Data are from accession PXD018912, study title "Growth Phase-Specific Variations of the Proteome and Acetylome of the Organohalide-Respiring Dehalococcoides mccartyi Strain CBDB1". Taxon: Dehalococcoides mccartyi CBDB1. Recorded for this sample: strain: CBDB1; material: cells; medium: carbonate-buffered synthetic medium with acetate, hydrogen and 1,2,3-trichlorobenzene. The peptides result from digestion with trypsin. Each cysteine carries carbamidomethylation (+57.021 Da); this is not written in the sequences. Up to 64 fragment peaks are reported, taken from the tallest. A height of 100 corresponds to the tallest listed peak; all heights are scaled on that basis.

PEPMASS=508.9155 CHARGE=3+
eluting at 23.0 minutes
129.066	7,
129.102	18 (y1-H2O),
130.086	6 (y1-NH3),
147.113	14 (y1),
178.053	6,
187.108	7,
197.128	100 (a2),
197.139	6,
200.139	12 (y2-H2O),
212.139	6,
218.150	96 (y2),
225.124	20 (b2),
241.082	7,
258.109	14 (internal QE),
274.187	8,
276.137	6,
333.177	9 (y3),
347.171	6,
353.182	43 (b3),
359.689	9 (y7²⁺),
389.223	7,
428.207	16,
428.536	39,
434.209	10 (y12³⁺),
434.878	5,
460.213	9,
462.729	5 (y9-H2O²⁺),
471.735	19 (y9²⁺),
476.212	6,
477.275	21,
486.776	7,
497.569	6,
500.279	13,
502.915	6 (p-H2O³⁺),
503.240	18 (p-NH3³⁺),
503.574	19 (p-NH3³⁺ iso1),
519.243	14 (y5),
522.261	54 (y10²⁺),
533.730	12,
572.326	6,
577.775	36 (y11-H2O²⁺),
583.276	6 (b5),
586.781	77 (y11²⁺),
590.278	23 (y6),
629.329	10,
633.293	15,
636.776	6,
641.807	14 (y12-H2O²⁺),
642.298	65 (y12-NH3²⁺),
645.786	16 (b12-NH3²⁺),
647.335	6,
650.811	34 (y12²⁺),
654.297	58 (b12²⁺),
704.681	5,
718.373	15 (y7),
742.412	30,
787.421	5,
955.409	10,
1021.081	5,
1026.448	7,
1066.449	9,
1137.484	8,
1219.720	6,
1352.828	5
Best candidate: (pyro)-QIQETSHKAADDAK
Conf.: very high, 99%
Lower-ranked matches: none
Modifications: cyclisation to pyroglutamate on the N-terminus; Formula: C63H101N19O25; Calculated monoisotopic mass: 1523.7216 Da; Mass error: +2.0 ppm; Intensity explained: 71%; Backbone bonds with an ion: 10 of 13; Taxon: Dehalococcoides mccartyi; Neutral mass: 1523.725 Da; Order not fixed by the main ion series: Q1-I2, S6-H7, A10-D11